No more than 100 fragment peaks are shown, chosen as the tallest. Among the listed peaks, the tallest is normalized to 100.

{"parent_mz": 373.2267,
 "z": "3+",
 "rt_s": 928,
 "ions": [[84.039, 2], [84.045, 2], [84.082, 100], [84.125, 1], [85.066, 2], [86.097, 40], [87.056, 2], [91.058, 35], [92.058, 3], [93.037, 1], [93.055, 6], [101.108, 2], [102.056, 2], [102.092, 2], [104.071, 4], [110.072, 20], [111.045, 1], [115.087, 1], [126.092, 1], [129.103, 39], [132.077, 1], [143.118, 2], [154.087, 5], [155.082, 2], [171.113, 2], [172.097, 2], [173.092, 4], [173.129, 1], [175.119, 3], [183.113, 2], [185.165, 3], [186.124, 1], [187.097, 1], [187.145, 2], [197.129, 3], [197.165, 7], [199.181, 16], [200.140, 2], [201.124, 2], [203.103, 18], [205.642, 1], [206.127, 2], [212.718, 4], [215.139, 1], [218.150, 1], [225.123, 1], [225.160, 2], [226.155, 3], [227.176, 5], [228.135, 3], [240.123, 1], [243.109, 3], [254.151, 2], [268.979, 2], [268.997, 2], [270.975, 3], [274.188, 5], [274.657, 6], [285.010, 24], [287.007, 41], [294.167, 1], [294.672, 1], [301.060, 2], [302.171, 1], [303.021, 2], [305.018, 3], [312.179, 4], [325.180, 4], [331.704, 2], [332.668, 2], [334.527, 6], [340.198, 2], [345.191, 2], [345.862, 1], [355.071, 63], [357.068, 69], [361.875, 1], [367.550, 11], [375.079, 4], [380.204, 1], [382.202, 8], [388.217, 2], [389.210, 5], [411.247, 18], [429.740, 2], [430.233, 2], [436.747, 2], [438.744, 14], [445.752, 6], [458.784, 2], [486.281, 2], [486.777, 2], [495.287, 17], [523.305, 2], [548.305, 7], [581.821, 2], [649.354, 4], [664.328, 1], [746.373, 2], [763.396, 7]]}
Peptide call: KLLNTHHRV
Estimated probability: 99%
Modified residues: none | Error: +5.9 ppm | Intensity explained: 38% | Bond coverage: 7 of 8 | Protein match: Stromal cell-derived factor 2-like protein 1 (SDF2L1, Q9HCN8) | Protein positions: 43-51 | Protein's organism: Homo sapiens | Measured neutral mass: 1116.658 Da | Order not fixed by the main ion series: R8-V9
Labelled peaks:
ion	m/z
immonium K-NH3	84.082
immonium L/I	86.097
immonium N	87.056
a1	101.108
immonium H	110.072
y3 2+	206.127
b2-NH3	225.160
b4-H2O 2+	226.155
y2	274.188
y4 2+	274.657
y5 2+	325.180
precursor-NH3 3+	367.550
y6 2+	382.202
y3	411.247
y7-H2O 2+	429.740
y7-NH3 2+	430.233
y7 2+	438.744
y8-H2O 2+	486.281
y8-NH3 2+	486.777
y8 2+	495.287
y4	548.305
y5	649.354
y6-NH3	746.373
y6	763.396

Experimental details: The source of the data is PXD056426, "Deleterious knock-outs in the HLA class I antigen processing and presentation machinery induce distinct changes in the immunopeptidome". The analysed material came from Homo sapiens. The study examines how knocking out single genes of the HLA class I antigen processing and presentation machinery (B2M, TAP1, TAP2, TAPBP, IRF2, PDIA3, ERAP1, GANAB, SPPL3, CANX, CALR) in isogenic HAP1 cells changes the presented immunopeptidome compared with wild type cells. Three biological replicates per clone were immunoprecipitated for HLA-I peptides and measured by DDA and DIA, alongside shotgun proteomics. The sample: strain: HAP1; material: cultured cells; extract: HLA class I immunopeptides (W6/32 immunoprecipitation). Data were acquired on peptides that had not been treated with a protease. Setup: Q Exactive HF, HCD.